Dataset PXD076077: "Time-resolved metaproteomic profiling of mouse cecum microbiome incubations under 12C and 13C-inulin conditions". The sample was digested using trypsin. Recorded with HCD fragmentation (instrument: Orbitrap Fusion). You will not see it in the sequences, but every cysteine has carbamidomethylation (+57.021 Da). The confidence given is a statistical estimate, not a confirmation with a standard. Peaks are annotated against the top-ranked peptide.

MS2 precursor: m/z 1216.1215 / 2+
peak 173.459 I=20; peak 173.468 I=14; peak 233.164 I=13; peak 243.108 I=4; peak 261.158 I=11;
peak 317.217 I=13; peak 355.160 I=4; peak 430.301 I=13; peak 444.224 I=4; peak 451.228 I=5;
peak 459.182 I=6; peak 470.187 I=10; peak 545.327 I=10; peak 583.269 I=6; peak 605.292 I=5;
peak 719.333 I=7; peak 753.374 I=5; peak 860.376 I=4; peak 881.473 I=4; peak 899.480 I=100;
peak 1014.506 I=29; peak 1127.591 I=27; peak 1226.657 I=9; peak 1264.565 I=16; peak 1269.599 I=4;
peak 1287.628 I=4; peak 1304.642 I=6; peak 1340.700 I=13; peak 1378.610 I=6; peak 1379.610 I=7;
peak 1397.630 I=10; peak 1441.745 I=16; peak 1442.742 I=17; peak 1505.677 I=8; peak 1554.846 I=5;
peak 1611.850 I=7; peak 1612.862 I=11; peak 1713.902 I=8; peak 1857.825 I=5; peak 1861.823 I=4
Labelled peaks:
- 317.217: y3 +GIK
- 430.301: y4 +L
- 545.327: y5 +D
- 899.480: y8 +PQE
- 1014.506: y9 +D
- 1127.591: y10 +L
- 1226.657: y11 +V
- 1340.700: y12 +N
- 1441.745: y13 +T
- 1611.850: y15 +GL
- 261.158: b2 +FI
- 605.292: b5 +TDQ
- 719.333: b6 +N
- 1304.642: b12
- 881.473: y8-H2O
- 860.376: b8-NH3
- 233.164: a2
- 243.108: internal QN
- 355.160: internal PQE
- 459.182: internal TDQN
- 470.187: internal DPQE
- 583.269: internal PQEDL
- 1442.742: y13 isotope
- 1612.862: y15 isotope
Proposed peptides:
- FITDQNTGLTNVLDPQEDLGIK (99%)
Modifications: none
Error: +0.3 ppm
Explained intensity: 73%
Bond coverage: 13 of 21
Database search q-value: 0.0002
Measured neutral mass: 2430.228 Da
Order not fixed by the main ion series: F1-I2, T3-Q5, G8-L9, P15-E17, G20-K22